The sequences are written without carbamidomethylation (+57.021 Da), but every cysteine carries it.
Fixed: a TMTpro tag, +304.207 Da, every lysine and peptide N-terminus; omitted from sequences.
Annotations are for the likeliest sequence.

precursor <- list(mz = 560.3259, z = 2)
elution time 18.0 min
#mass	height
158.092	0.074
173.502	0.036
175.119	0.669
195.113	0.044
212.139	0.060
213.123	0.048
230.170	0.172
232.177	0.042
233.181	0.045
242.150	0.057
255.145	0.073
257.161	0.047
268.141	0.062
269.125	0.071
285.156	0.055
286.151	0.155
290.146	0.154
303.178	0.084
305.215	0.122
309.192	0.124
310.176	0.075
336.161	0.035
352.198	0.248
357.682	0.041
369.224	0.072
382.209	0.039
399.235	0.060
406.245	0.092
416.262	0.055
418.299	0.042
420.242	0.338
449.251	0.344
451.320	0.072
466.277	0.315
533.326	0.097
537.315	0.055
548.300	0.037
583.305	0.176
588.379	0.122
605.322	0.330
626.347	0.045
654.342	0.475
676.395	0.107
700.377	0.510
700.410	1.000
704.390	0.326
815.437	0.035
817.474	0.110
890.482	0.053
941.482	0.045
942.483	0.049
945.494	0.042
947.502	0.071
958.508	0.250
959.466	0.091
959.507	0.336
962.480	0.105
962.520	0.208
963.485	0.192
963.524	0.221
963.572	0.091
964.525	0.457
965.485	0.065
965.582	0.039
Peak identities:
m/z 175.119: y1 +R
m/z 303.178: y2 +Q
m/z 416.262: y3 +I
m/z 700.410: y7
m/z 420.242: b1 +D
m/z 548.300: b3 +GA
m/z 605.322: b4 +G
m/z 704.390: b5 +V
m/z 817.474: b6 +I
m/z 158.092: y1-17
m/z 286.151: y2-17
m/z 399.235: y3-17
m/z 676.395: a5
m/z 285.156: internal-GAGV
m/z 305.215: intact tag
ID: DGAGVIQR [99%]
Modified residues: only the fixed ones
Theoretical neutral mass: 1118.6369 Da
Precursor mass error: +0.3 ppm
Bonds covered: 6 of 7
Residues whose order the peaks leave open: G2-A3

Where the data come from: The sample derives from Rattus norvegicus. Conditions of this sample: material: whole brain. Proteolysis: trypsin. The spectra come from Orbitrap Fusion, and fragmentation was by HCD.